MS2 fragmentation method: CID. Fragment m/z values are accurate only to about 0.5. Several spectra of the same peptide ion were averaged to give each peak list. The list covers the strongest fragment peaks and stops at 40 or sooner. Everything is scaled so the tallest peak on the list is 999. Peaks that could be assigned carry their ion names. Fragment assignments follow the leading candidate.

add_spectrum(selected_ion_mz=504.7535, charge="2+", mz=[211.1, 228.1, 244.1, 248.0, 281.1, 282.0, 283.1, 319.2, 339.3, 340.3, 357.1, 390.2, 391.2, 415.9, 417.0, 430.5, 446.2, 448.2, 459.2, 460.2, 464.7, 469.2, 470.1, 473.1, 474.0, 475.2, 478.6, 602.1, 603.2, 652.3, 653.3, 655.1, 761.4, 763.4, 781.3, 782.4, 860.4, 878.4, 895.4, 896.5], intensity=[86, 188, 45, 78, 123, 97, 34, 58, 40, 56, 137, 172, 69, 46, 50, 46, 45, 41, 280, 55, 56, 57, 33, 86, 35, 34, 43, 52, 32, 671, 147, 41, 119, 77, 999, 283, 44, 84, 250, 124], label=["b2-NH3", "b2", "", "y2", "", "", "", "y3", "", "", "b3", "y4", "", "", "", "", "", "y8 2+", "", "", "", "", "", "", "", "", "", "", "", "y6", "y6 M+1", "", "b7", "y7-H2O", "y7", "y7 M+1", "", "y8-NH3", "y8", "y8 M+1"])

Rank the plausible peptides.
1) INEFDAATK, probability 0.99

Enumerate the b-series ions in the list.
b2, b3 and b7.

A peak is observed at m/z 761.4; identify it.
Peak at m/z 761.4, assigned b7: the first 7 residues (INEFDAA), charge 1+.

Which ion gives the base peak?
The peak at m/z 781.3 is y7: the last 7 residues (EFDAATK), charge 1+.

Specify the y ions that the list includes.
y2, y3, y4, y6, y7 and y8.